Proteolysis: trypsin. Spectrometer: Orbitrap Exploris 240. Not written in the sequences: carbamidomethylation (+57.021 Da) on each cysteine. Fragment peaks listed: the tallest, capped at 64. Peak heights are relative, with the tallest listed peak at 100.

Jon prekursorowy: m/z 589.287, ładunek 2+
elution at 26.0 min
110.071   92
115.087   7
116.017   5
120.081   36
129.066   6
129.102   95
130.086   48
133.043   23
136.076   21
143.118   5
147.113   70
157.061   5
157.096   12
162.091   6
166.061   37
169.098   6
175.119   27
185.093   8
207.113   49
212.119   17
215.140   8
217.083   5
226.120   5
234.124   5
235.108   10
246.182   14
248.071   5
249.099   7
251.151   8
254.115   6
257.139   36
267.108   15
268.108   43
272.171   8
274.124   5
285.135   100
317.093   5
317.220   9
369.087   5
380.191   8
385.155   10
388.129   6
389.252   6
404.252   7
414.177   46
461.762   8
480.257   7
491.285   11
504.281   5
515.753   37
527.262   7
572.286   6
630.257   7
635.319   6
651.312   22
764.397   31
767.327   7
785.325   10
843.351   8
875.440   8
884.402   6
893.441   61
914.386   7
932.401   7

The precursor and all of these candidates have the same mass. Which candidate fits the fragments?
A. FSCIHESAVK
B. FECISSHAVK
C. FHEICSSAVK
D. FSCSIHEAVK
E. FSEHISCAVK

It's C: FHEICSSAVK. Matches among the b and y ions: 7 for A, 5 for B, 13 for C, 6 for D and 6 for E.

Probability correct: 99%
Ion assignments:
imm H: 110.07
imm F: 120.08
y1-H2O+: 129.10
y1-NH3+: 130.09
imm C(cam): 133.04
y1+: 147.11
y2+: 246.18
int. CS: 248.07
int. HE-H2O: 249.10
a2+: 257.14
int. HE: 267.11
int. IC: 274.12
b2+: 285.14
y3+: 317.22
int. HEI: 380.19
y4+: 404.25
b3+: 414.18
y5+: 491.29
y9++: 515.75
b4+: 527.26
y6+: 651.31
y7+: 764.40
b7-H2O+: 843.35
y8-H2O+: 875.44
y8+: 893.44
b8-H2O+: 914.39
b8+: 932.40